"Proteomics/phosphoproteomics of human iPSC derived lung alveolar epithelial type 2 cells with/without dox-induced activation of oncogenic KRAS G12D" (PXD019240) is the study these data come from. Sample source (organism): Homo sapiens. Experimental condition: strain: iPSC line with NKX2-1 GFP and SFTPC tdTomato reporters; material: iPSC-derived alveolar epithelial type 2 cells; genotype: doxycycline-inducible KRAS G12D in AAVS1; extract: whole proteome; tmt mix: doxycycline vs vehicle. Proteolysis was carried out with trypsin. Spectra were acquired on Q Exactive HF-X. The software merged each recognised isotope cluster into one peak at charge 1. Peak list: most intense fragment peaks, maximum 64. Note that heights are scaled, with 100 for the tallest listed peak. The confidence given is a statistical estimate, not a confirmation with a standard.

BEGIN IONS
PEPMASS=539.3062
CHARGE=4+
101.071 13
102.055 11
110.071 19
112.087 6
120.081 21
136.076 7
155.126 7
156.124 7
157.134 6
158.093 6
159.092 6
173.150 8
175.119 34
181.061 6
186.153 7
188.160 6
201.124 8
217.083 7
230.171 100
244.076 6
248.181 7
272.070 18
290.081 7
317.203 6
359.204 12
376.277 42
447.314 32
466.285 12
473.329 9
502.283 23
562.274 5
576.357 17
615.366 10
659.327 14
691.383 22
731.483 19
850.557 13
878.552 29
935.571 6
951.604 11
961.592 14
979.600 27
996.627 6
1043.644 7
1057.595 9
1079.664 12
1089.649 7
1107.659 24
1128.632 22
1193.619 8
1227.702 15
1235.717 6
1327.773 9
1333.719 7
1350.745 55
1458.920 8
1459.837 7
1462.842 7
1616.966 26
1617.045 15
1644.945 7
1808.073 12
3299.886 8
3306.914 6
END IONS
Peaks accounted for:
* 101.071 = immonium Q
* 102.055 = immonium E
* 120.081 = immonium F
* 230.171 = whole tag
* 317.203 = b1
* 376.277 = y1
* 447.314 = y2
* 576.357 = y3
* 691.383 = y4
* 731.483 = b3
* 850.557 = a4
* 878.552 = b4
* 951.604 = a5
* 961.592 = b5-H2O
* 979.600 = b5
* 1079.664 = a6
* 1089.649 = b6-H2O
* 1107.659 = b6
* 1235.717 = b7
* 1333.719 = b8-NH3
* 1350.745 = b8
Suggested sequence: (+229.16)-SGK(+229.16)FTQQDIDEAK(+229.16)
Confidence: 0.99
Formula: C86[13C]12H159N20[15N]3O30 | Mass error: +0.9 ppm | Protein match: Presequence protease, mitochondrial (PITRM1, Q5JRX3) | Position in protein: 944-956 | Residues whose order the peaks leave open: G2-K3